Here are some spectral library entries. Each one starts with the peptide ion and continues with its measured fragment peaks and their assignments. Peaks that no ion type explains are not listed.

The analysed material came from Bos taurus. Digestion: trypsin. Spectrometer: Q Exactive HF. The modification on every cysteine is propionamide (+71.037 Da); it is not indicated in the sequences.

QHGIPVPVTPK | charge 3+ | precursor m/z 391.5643
84.045 5 imm(Q-NH3)
84.081 21 imm(K-NH3)
86.097 67 imm(L/I)
110.072 5 imm(H)
129.102 21 y1-H2O
130.086 8 y1-NH3
147.112 19 y1
169.133 30 internal PV-CO
171.113 5 internal GI
197.127 22 internal PV
226.154 11 y2-H2O
244.165 73 y2
248.113 6 b2-H2O
249.098 5 b2-NH3
266.125 6 b2
267.145 32 b5++
271.170 51 y5++
298.176 23 internal PVT
306.119 12 b3-NH3
323.145 9 b3
345.213 31 y3
408.234 9 a4
418.217 26 b4-H2O
419.202 24 b4-NH3
436.229 80 b4
444.282 9 y4
505.288 5 a5
523.321 8 y5-H2O
533.281 21 b5
541.332 100 y5
Est. probability: 99%

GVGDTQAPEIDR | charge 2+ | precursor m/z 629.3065
101.071 5 imm(Q)
129.102 100 a2
145.061 3 internal GD-CO
157.097 56 b2
173.055 5 internal GD
175.119 35 y1
200.102 4 internal QA
212.102 6 internal TQ-H2O
214.119 11 b3
217.082 6 internal DT
227.103 3 internal PE
230.114 19 internal TQ
256.092 7 internal GDT-H2O
272.122 4 internal VGD
273.120 8 y2-NH3
274.102 11 internal GDT
290.145 9 y2
301.151 7 a4
329.145 12 b4
345.139 3 internal DTQ
403.228 11 y3
412.183 5 b5-H2O
430.192 12 b5
456.227 6 y8-H2O++
532.270 6 y4
540.239 3 b6-H2O
541.226 3 b6-NH3
542.253 5 y10-H2O++
611.276 8 b7-H2O
620.298 8 parent-H2O++
700.361 98 y6
810.406 4 y7-H2O
811.389 11 y7-NH3
828.418 37 y7
929.465 42 y8
1044.488 9 y9
1083.495 5 b11
1101.513 39 y10
Est. probability: 99%

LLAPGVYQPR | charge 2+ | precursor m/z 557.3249
86.097 100 imm(L/I)
136.075 17 imm(Y)
155.082 16 internal PG
175.119 23 y1
199.181 47 a2
226.119 12 internal QP
227.176 80 b2
272.172 12 y2
298.215 13 b3
408.722 95 y7++
444.239 10 y8++
563.294 26 y4
662.358 15 y5
719.384 32 y6
816.435 72 y7
887.467 24 y8
Est. probability: 99%

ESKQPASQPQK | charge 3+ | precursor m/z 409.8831
101.071 35 imm(Q)
102.055 17 a1
129.102 76 y1-H2O
130.086 13 y1-NH3
147.113 30 y1
189.087 11 a2
198.124 5 internal QP-CO
199.071 8 b2-H2O
216.098 7 internal SQ
217.082 9 b2
226.118 32 internal QP
258.145 8 y2-NH3
275.171 5 y2
276.642 8 b5-H2O++
285.647 6 b5++
327.166 25 b3-H2O
344.190 8 internal SKQ
354.216 6 y3-H2O
372.224 100 y3
378.204 6 y7++
455.225 51 b4-H2O
473.235 12 b4
483.259 11 y4-NH3
552.274 16 b5-H2O
570.287 8 b5
587.315 48 y5
623.312 9 b6-H2O
755.409 5 y7
Est. probability: 99%